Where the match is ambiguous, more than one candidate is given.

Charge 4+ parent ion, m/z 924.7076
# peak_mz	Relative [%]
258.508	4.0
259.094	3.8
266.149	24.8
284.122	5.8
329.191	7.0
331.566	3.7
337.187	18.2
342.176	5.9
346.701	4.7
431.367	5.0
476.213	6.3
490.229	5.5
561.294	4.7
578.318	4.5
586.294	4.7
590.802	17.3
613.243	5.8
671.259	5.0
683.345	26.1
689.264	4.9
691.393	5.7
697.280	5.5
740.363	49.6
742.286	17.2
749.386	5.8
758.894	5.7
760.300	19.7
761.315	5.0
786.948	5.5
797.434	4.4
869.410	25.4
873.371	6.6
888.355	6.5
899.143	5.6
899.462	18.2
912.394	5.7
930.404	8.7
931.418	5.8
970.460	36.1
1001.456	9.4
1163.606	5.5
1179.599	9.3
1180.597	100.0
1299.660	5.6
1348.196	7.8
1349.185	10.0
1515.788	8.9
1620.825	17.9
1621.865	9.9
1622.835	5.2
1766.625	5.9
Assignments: 259.094 b2, 266.149 internal-APP, 284.122 internal-PEG, 329.191 y3, 337.187 internal-APPA, 342.176 y7(2+), 586.294 y6, 590.802 y12(2+), 671.259 b6-H2O, 683.345 y7, 689.264 b6, 740.363 y8, 742.286 b7-H2O, 760.300 b7, 869.410 y9, 873.371 b8, 899.143 y27(3+), 912.394 b9-H2O, 930.404 b9, 970.460 y10, 1001.456 b10, 1180.597 y12, 1299.660 y26(2+), 1348.196 y27(2+), 1620.825 y16
Candidates: {"EEETEAAIGAPPAAPEGPETKPVLMPLTEGPGAEGPR": "90%"}
Elemental formula: C160H255N41O57S; Precursor mass error: -0.6 ppm; Matched intensity: 72%; Species: Mus musculus; Order not fixed by the main ion series: E3-A6, P12-K21, P22-M25, P26-L27, G32-E34, G35-R37

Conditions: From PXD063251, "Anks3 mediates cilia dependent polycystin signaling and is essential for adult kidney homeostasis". The sample is from Mus musculus. Sample conditions: strain: Pkd1 flox/flox; Pax8rtTA; TetOCre; material: primary kidney cell culture; extract: anti-Anks3 immunoprecipitate, 75 kDa gel band. Proteolysis: trypsin. The instrument was Q Exactive Plus.